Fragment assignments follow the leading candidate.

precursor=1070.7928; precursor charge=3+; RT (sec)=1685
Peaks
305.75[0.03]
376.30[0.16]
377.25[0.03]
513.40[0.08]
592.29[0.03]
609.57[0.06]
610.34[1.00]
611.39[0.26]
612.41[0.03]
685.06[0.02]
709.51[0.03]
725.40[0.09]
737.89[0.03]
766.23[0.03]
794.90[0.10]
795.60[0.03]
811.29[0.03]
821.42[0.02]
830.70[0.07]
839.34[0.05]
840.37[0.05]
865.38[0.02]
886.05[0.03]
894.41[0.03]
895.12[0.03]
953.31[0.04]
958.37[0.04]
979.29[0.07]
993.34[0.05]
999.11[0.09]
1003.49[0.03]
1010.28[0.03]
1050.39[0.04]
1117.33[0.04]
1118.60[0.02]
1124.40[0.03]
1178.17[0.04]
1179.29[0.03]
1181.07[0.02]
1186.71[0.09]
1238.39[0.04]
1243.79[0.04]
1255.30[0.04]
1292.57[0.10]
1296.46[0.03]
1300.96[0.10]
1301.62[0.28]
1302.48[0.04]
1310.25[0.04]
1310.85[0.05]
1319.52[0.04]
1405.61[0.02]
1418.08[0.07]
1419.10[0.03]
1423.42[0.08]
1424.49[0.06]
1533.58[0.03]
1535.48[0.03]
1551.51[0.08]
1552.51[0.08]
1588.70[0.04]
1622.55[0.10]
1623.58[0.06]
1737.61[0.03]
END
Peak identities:
y3++	305.75
y1	376.30
y1 M+1	377.25
y2	513.40
y3-H2O	592.29
y3	610.34
y3 M+1	611.39
y4	725.40
y12++	737.89
y14++	794.90
b8	839.34
y17++	894.41
b10	953.31
y19++	958.37
y33+++	999.11
y6	1003.49
b11	1010.28
b12-NH3	1050.39
y7	1117.33
b13	1124.40
y27++	1186.71
b15	1238.39
y28++	1255.30
b32++	1300.96
b34++	1418.08
b18	1423.42
b18 M+1	1424.49
b20-H2O	1533.58
b20	1551.51
b20 M+1	1552.51
y14	1588.70
b21	1622.55
b21 M+1	1623.58
Candidates:
1. TDNAGDQHGGGGGGGGGAGAAGGGGGGENYDDPHK(+229.16) [0.99]
Mods: a TMT 6/10/11-plex tag on K35
Elemental formula: C124[13C]4H189N44[15N]O53
Mass error: -0.5 ppm
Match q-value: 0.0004
Source protein: Heterogeneous nuclear ribonucleoprotein L (HNRNPL, P14866)
Position in protein: 63-97
Organism: Homo sapiens
Precursor neutral mass: 3209.357 Da
Residues whose order the peaks leave open: T1-D2, N3-Q7, G17-A18, G19-A20, G24-E28, Y30-D31

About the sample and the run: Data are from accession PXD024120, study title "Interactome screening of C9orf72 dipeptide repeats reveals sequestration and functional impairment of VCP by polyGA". The specimen is from Homo sapiens. Conditions of this sample: strain: HEK293T; material: cells; extract: streptavidin pull-down of biotinylated proteins; mixed conditions: BioID2 alone, BioID2-polyGP, -polyGA, -polyPA, -polyGR, -polyPR, pools. Cleaved with trypsin. Which instrument and fragmentation? Orbitrap Fusion Lumos and CID. Fragment m/z values are accurate only to about 0.5.